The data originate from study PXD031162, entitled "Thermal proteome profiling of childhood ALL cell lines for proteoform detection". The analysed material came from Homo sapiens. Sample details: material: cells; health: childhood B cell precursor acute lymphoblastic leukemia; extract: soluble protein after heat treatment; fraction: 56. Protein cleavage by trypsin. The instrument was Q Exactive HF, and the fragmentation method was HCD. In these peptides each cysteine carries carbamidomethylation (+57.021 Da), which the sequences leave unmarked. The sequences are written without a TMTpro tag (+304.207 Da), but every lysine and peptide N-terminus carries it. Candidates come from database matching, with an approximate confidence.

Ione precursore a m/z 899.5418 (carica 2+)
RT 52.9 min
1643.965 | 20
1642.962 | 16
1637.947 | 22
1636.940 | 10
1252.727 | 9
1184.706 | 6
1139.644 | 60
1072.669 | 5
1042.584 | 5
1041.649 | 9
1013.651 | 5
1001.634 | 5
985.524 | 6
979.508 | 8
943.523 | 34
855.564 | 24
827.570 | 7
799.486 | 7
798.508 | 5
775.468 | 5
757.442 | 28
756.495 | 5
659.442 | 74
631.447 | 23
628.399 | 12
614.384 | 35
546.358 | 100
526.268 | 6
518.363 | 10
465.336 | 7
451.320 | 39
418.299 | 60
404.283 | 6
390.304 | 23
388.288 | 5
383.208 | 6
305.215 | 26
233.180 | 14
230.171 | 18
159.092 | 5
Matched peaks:
  451.32 y1
  614.38 y2
  757.44 y3
  943.52 y4
  1042.58 y5
  1139.64 y6
  1252.73 y7
  418.30 b1
  546.36 b2
  659.44 b3
  756.50 b4
  855.56 b5
  1041.65 b6
  1184.71 b7
  390.30 a1
  518.36 a2
  631.45 a3
  827.57 a5
  1013.65 a6
  383.21 internal PVW
  526.27 internal PVWE[Methyl]
  159.09 immonium W
  305.22 cleaved tag
Candidates:
1. LQLPVWE[Methyl]YK: fairly high
PTMs: methylation on E7 | Elemental formula: C75[13C]14H138N14[15N]4O20 | Explained intensity: 78% | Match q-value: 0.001 | Protein match: ATP-dependent RNA helicase DHX15 (DHX15, O43143) | Position in protein: 135-143 | Organism: Homo sapiens | Measured neutral mass: 1797.069 Da | Order not fixed by the main ion series: none